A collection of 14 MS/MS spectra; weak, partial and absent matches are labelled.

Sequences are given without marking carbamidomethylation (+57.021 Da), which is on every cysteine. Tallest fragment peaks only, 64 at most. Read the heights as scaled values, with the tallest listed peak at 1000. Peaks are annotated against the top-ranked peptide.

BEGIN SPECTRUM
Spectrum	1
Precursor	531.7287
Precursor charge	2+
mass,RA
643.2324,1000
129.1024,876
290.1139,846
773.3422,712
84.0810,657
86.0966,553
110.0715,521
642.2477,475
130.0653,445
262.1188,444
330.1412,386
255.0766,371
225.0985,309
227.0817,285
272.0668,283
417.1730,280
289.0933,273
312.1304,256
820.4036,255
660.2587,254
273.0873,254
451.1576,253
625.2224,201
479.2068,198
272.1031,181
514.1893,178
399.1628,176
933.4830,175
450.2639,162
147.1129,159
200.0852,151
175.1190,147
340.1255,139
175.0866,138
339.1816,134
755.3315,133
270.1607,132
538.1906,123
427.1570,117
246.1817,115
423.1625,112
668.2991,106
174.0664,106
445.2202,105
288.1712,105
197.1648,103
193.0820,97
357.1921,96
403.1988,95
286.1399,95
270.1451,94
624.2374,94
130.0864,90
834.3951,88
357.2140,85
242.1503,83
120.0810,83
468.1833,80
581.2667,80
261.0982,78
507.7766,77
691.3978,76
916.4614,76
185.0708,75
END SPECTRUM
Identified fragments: 86.0966 = L/I immonium; 110.0715 = H immonium; 193.0820 = y_2; 200.0852 = y_4-18^2; 225.0985 = int. SH; 242.1503 = int. IQ; 262.1188 = a_2; 272.1031 = b_2-18; 290.1139 = b_2; 312.1304 = y_3-18; 330.1412 = y_3; 340.1255 = int. N[Deamidated]SH; 399.1628 = y_4-18; 403.1988 = b_3; 417.1730 = y_4; 427.1570 = int. N[Deamidated]SHS; 468.1833 = int. QN[Deamidated]SH; 479.2068 = b_8^2; 514.1893 = y_5-18; 642.2477 = y_6-18; 643.2324 = y_6-17; 660.2587 = y_6; 755.3315 = y_7-18; 773.3422 = y_7
Call: SW[Oxidation]IQN[Deamidated]SHSS (high); or SW[Oxidation]IQ[Deamidated]NSHSS (very low)
Positional isomers that this scan does not fully resolve.

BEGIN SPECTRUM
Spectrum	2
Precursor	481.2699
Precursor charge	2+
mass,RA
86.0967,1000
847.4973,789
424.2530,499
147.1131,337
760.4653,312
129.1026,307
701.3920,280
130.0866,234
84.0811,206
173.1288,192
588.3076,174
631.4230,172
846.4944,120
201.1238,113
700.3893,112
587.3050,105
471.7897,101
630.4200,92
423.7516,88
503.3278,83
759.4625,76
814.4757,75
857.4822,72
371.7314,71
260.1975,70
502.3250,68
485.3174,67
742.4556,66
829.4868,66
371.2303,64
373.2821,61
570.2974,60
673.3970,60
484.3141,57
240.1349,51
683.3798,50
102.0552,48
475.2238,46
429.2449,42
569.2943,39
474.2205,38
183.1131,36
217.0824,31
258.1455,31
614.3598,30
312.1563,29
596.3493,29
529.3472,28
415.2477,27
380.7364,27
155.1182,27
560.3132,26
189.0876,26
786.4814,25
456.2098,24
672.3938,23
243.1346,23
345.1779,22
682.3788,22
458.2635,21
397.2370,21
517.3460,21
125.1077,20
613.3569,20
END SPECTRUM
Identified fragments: 84.0811 = K-17 immonium; 86.0967 = L/I immonium; 129.1026 = y_1-18; 130.0866 = y_1-17; 147.1131 = y_1; 173.1288 = a_2; 183.1131 = b_2-18; 201.1238 = b_2; 240.1349 = b_3-18; 258.1455 = b_3; 260.1975 = y_2; 371.2303 = b_4; 458.2635 = y_4-18; 569.2943 = b_6-17; 570.2974 = b_6-17 isotope
Call: ISGINTDLK as its M+1 isotope (moderate); or ISGIN[Deamidated]TDLK (very low)
Deamidation and a 13C precursor both add about 1 Da.

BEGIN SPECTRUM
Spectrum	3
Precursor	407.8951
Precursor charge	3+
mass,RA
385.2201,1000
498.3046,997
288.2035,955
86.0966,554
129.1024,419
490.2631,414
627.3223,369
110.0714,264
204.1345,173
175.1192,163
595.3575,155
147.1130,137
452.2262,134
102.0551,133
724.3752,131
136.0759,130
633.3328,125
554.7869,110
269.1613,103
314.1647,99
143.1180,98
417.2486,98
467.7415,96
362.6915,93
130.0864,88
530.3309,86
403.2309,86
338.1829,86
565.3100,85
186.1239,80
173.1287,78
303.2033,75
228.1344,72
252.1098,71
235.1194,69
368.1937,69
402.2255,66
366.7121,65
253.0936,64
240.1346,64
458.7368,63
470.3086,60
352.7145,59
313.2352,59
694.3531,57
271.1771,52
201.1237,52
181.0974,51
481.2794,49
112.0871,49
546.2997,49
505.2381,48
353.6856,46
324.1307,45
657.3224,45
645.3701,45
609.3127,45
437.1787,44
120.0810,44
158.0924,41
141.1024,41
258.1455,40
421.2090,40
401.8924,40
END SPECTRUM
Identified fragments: 86.0966 = L/I immonium; 110.0714 = H immonium; 112.0871 = R-17 immonium; 158.0924 = y_1-17; 175.1192 = y_1; 235.1194 = int. PH; 271.1771 = y_2-17; 288.2035 = y_2; 314.1647 = y_5^2; 353.6856 = y_6-18^2; 362.6915 = y_6^2; 385.2201 = y_3-18; 403.2309 = y_3; 437.1787 = int. PHSD; 467.7415 = y_8-18^2; 490.2631 = y_4; 609.3127 = y_5-18; 627.3223 = y_5; 724.3752 = y_6
Call: [Acetyl]-ILDLPHSDLR as its M+1 isotope (very high)

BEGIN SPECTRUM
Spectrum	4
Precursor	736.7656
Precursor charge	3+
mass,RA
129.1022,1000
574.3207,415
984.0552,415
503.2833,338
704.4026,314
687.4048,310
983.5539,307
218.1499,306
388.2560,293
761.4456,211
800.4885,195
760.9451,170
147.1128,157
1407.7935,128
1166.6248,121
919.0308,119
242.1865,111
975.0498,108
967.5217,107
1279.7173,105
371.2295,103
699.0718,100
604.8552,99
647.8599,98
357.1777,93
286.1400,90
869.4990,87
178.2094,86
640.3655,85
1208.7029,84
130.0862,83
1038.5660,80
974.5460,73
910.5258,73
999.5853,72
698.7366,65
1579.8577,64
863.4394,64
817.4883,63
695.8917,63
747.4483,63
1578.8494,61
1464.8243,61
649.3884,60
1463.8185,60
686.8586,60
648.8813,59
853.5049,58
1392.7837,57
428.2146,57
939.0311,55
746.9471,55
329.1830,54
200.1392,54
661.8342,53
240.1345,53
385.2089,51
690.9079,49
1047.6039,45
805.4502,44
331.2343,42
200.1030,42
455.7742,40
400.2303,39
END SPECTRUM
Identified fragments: 129.1022 = y_1-18; 130.0862 = y_1-17; 147.1128 = y_1; 200.1030 = int. AQ; 200.1392 = y_2-18; 218.1499 = y_2; 242.1865 = b_2; 286.1400 = int. N[Deamidated]GI; 331.2343 = y_3; 357.1777 = int. IAN[Deamidated]G; 371.2295 = b_3; 388.2560 = y_4; 428.2146 = int. LDAQ; 503.2833 = y_5; 574.3207 = y_6; 604.8552 = b_10^2; 687.4048 = y_7; 695.8917 = b_12-17^2; 698.7366 = y_19^3; 699.0718 = y_19^3 isotope; 704.4026 = b_12^2; 760.9451 = b_13^2; 761.4456 = b_13^2 isotope; 800.4885 = y_8; 805.4502 = y_15^2; 817.4883 = b_14^2; 869.4990 = y_16^2; 910.5258 = b_16^2; 919.0308 = y_17^2; 939.0311 = b_17^2; 974.5460 = y_18-18^2; 975.0498 = y_18-18^2 isotope; 983.5539 = y_18^2; 984.0552 = y_18^2 isotope; 999.5853 = y_10; 1047.6039 = y_19^2; 1208.7029 = b_10; 1407.7935 = b_12
Call: IKEVKRPELDAQIIAN[Deamidated]GIAK as its M+1 isotope (very high)

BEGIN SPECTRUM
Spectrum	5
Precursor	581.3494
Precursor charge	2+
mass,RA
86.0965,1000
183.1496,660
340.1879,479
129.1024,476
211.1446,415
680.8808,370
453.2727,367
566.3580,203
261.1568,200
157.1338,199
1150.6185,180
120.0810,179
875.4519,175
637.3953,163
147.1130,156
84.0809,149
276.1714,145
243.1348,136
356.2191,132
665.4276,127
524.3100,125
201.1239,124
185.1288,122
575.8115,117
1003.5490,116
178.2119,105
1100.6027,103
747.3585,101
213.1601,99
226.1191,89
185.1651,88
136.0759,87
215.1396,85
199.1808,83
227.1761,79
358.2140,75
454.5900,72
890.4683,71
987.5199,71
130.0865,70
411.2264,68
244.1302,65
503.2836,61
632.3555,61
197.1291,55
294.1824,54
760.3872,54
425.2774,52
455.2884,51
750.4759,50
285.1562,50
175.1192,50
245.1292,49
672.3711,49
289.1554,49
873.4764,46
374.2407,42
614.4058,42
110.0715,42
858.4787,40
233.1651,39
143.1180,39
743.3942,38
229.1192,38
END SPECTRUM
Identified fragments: 84.0809 = K-17 immonium; 86.0965 = L/I immonium; 110.0715 = H immonium; 215.1396 = a_2; 243.1348 = b_2; 356.2191 = b_3; 425.2774 = a_4; 453.2727 = b_4; 524.3100 = b_5; 637.3953 = b_6; 750.4759 = b_7
Call: [Acetyl]-ISIPAIIHAKG (high)

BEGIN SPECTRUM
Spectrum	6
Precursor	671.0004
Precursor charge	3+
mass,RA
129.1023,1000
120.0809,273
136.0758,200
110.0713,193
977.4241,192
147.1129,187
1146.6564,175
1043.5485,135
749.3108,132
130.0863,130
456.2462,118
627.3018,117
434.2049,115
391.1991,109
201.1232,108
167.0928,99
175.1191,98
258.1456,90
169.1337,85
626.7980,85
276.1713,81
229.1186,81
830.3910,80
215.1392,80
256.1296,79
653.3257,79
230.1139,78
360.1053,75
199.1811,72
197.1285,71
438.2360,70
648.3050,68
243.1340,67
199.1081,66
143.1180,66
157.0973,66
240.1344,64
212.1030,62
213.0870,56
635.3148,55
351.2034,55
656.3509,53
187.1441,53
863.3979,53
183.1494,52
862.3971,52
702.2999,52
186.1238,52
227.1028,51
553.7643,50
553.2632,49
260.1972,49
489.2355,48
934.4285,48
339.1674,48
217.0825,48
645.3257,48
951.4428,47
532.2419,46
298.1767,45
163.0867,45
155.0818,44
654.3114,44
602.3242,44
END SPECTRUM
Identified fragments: none
Call: no confident match

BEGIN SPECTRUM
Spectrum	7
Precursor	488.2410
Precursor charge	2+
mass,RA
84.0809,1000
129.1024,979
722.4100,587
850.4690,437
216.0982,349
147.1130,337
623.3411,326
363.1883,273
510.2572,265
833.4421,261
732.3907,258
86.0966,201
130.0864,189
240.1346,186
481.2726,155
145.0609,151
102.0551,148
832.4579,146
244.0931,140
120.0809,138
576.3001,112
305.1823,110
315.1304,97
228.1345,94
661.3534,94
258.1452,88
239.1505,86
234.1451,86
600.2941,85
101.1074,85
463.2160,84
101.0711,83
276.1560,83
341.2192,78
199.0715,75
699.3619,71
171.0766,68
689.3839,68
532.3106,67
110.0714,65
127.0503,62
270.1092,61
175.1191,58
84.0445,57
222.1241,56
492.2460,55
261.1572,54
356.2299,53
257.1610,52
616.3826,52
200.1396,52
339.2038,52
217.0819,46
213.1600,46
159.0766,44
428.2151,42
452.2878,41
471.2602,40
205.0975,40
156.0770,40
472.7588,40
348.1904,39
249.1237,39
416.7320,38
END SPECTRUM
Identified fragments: none
Call: not identified

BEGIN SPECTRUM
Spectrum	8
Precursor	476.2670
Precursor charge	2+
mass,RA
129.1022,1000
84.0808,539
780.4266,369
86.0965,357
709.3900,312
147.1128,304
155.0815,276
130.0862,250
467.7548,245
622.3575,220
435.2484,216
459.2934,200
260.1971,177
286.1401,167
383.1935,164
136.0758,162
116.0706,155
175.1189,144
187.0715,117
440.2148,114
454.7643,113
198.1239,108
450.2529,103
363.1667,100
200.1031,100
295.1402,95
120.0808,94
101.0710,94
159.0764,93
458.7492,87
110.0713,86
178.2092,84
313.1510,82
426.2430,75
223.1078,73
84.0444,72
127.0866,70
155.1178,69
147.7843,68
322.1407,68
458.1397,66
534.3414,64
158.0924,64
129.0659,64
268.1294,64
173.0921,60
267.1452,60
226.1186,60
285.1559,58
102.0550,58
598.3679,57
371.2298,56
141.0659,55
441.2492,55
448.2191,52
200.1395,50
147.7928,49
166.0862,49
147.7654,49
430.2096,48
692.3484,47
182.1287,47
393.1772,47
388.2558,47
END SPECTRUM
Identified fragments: none
Call: not identified

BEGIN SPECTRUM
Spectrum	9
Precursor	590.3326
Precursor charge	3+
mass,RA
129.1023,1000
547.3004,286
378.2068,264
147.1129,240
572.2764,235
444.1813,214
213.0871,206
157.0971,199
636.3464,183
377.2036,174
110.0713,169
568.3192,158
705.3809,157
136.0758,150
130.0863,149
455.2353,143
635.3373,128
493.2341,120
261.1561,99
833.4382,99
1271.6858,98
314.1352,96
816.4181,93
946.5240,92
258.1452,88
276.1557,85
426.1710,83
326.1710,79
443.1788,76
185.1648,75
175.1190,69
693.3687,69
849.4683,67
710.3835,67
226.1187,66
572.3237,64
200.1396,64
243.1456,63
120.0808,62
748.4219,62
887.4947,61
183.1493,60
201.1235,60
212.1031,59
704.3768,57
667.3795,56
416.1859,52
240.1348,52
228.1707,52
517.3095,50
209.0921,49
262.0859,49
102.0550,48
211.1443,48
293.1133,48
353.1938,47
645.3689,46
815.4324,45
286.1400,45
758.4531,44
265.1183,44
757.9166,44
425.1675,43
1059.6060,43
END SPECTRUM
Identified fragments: 110.0713 = H immonium; 129.1023 = y_1-18; 130.0863 = y_1-17; 147.1129 = y_1; 243.1456 = y_2-18; 261.1561 = y_2; 326.1710 = int. PDI; 353.1938 = y_6^2; 455.2353 = y_4; 568.3192 = y_5; 636.3464 = y_11^2; 693.3687 = y_12^2; 704.3768 = int. PDIIQH; 705.3809 = y_6; 816.4181 = y_7-17; 833.4382 = y_7; 946.5240 = y_8; 1059.6060 = y_9; 1271.6858 = y_11
Call: [Acetyl]-LVKNPDIIQHIGHNK as its M+1 isotope (low); or [Acetyl]-LVKN[Deamidated]PDIIQHIGHNK (very low)
Deamidation and a 13C precursor both add about 1 Da.

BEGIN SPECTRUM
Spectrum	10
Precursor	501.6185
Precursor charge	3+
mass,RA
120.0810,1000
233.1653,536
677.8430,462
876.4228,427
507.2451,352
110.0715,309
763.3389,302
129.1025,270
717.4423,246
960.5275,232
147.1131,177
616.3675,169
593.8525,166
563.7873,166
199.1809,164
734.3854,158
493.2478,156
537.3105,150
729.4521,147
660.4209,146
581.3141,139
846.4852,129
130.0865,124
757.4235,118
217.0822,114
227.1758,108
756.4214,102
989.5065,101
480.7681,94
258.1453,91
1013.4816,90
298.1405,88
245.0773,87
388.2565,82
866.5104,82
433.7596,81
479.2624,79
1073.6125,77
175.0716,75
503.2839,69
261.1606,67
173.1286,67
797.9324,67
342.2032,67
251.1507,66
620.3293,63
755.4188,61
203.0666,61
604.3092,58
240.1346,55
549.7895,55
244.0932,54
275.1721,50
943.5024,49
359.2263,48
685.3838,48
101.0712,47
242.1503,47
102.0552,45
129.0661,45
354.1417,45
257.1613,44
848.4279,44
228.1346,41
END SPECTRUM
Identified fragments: none
Call: unknown

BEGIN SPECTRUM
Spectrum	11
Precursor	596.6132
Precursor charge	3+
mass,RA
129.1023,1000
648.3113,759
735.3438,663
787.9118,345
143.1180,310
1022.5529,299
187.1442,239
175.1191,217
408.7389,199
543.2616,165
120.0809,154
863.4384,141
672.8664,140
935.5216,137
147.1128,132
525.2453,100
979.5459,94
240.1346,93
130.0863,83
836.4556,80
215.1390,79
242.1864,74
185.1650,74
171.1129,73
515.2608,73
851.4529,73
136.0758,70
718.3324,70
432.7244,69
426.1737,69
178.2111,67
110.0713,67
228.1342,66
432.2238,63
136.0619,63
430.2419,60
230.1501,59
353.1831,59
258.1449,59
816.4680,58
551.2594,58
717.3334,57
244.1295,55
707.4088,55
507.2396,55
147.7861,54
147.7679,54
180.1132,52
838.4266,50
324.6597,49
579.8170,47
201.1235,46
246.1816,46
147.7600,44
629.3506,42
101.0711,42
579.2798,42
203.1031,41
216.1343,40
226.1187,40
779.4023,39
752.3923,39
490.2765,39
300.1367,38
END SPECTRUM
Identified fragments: none
Call: unknown

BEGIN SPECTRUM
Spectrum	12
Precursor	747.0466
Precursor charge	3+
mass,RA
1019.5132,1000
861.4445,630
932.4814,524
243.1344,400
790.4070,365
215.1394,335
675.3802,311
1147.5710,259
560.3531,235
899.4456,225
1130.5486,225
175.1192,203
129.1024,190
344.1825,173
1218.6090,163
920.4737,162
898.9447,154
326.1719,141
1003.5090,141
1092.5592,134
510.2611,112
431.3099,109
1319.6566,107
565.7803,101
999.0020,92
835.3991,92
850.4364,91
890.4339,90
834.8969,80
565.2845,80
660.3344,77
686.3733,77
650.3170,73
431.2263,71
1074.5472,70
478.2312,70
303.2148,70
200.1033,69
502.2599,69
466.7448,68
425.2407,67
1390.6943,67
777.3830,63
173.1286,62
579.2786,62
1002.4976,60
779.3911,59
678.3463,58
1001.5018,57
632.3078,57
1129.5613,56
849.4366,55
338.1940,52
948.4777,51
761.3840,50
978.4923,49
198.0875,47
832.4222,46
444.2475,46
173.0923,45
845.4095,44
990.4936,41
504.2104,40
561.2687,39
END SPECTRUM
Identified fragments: none
Call: not identified

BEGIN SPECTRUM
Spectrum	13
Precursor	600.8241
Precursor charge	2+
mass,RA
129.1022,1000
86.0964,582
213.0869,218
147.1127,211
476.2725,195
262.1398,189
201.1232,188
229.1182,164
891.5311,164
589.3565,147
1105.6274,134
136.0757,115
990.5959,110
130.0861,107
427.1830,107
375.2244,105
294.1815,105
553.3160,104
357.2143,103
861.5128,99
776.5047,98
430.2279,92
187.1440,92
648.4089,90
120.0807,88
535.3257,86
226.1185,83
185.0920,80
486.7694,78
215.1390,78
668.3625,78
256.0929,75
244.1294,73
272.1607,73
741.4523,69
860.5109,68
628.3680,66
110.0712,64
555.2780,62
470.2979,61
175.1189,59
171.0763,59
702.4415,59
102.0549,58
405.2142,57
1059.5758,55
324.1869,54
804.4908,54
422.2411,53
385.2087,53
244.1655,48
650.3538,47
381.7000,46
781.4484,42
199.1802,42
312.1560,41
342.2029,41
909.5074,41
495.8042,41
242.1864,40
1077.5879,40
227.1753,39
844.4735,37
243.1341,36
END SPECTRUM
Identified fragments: 86.0964 = L/I immonium; 129.1022 = y_1-18; 130.0861 = y_1-17; 136.0757 = Y immonium; 147.1127 = y_1; 226.1185 = b_2-17; 244.1294 = y_2-18; 262.1398 = y_2; 342.2029 = int. LLN[Deamidated]; 357.2143 = y_3-18; 375.2244 = y_3; 470.2979 = y_4-18
Call: KNILY[Phospho]LLN[Deamidated]K as its M+1 isotope (low); or KN[Deamidated]ILY[Phospho]LLN[Deamidated]K (very low)
Deamidation and a 13C precursor both add about 1 Da.

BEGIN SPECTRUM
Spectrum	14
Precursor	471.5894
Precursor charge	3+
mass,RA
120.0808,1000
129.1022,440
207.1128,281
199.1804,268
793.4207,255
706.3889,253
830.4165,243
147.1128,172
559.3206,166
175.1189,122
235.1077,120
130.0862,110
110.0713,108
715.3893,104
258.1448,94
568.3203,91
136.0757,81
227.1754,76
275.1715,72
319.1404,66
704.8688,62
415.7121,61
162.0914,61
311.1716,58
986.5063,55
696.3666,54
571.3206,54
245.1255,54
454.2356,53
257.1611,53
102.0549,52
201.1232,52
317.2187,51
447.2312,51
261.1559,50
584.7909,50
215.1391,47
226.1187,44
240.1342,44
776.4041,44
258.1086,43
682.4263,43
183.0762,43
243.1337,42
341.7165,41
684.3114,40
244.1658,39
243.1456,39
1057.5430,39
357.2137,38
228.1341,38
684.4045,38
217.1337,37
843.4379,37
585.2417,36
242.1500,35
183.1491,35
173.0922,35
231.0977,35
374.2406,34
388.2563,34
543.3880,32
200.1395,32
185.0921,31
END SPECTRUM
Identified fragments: none
Call: not identified

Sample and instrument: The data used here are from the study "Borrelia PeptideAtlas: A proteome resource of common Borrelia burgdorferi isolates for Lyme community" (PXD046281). Species: Borreliella burgdorferi. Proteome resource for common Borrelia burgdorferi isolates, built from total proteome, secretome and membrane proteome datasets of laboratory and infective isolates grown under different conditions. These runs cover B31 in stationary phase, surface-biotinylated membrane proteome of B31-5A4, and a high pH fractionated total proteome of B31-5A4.